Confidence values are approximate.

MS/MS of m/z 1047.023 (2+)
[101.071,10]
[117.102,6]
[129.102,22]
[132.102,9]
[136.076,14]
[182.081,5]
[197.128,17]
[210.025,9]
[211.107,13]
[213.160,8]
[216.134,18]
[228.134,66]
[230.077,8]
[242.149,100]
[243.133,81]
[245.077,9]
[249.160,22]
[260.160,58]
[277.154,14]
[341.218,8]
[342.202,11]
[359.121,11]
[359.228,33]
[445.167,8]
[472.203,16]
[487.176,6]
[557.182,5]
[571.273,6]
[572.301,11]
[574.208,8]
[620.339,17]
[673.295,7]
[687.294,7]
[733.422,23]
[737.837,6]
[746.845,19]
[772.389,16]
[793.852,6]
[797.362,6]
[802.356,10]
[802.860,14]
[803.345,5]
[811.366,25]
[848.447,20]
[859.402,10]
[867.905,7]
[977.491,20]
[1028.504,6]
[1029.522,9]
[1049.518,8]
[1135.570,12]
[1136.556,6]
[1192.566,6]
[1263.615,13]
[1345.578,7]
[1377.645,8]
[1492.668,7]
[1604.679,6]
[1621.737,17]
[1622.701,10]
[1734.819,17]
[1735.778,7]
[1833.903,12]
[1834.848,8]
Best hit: YLSKQLDEASGANDEIVQL
Conf.: very strong, 99%
Next best: -
Mods: none | Chemical formula: C90H145N23O34 | Intensity explained: 78% | Backbone bonds with an ion: 14 of 18 | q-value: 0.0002 | Source protein: Citron Rho-interacting kinase (CIT, O14578) | Taxon: Homo sapiens | Observed mass: 2092.031 Da | Order not fixed by the main ion series: Y1-L2, S3-Q5, A9-S10
Fragment annotation:
mz,ion
101.07,immonium Q
132.10,y1+
136.08,immonium Y
213.16,int IV
216.13,int SK
228.13,int VQ
230.08,int ND
242.15,y2-H2O+
243.13,y2-NH3+
245.08,int DE
249.16,a2+
260.16,y2+
277.15,b2+
341.22,y3-H2O+
342.20,y3-NH3+
359.12,int NDE
359.23,y3+
472.20,int NDEI
620.34,b5+
733.42,b6+
737.84,b14-H2O++
746.85,b14++
802.36,b15-H2O++
802.86,b15-NH3++
811.37,b15++
848.45,b7+
859.40,b16-NH3++
867.91,b16++
977.49,b8+
1028.50,y10-NH3+
1135.57,b10+
1192.57,b11+
1263.62,b12+
1377.65,b13+
1492.67,b14+
1604.68,b15-NH3+
1621.74,b15+
1734.82,b16+
1833.90,b17+

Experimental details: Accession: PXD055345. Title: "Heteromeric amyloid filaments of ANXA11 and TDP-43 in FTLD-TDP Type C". Source species: Homo sapiens. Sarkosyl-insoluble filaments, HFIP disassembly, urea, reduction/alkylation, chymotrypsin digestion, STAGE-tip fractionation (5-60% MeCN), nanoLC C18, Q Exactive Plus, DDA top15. Sample details: material: prefrontal cortex, sarkosyl-insoluble filament extract; clinical group: FTLD-TDP type C; extract: sarkosyl-insoluble, chymotrypsin digest; fraction: 2. The proteins underwent chymotrypsin digestion. MS2 spectra: HCD, acquired on Q Exactive Plus.